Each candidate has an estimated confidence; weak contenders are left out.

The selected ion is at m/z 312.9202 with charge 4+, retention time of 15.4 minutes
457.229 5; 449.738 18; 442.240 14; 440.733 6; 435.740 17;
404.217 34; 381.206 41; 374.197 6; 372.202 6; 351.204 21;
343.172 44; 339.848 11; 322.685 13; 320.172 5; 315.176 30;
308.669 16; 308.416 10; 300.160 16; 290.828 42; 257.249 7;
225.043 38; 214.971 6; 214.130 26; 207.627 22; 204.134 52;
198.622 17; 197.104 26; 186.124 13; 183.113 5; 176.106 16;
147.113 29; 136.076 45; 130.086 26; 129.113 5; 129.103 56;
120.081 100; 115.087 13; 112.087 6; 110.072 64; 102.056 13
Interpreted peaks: 102.056 E immonium, 110.072 H immonium, 112.087 R-NH3 immonium, 120.081 F immonium, 129.103 y1-H2O, 129.113 R immonium, 130.086 y1-NH3, 136.076 Y immonium, 147.113 y1, 176.106 y3++, 186.124 y2-H2O, 197.104 b2-NH3, 204.134 y2, 214.130 b2, 300.160 b7+++, 308.416 p-H2O++++, 315.176 a3, 320.172 int(YR), 322.685 y5++, 343.172 b3, 351.204 y3, 372.202 b6-H2O++, 381.206 b6++, 404.217 y6++, 440.733 b7-H2O++, 442.240 b4, 449.738 b7++, 457.229 int(YRH)
Proposed sequence: GREVYRHFGK
Chance of being right: 99%
PTMs: none; Chemical formula: C56H85N19O14; Calculated mass: 1247.6523 Da; Bond coverage: 8 of 9; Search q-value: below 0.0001; Protein: Large ribosomal subunit protein eL18 (Rpl18, P35980); Protein positions: 145-154; Species: Mus musculus; Measured neutral mass: 1247.652 Da

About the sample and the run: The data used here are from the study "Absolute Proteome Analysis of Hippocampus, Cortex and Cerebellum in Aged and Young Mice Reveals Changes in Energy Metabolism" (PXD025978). organism=Mus musculus. Conditions of this sample: strain: C57BL/10J; extract: SDS lysate, MED FASP LysC and trypsin digest. Digested with trypsin. Instrument used: Q Exactive HF. Fragmentation used: HCD.